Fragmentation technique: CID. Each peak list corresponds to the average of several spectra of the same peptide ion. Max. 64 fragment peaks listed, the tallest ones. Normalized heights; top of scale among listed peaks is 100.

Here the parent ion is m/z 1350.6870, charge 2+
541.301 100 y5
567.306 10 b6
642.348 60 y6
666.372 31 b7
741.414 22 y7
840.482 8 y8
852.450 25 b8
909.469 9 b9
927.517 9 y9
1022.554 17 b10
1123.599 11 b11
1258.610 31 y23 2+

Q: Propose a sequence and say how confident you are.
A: LAPGDLVWGITGWEDYSVVTPPATR
Reliability: 0.99
Other candidates: none

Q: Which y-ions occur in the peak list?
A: y5, y6, y7, y8, y9 and y23.

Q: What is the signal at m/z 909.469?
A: What appears at m/z 909.469 is b9, namely the first 9 residues (LAPGDLVWG), charge 1+.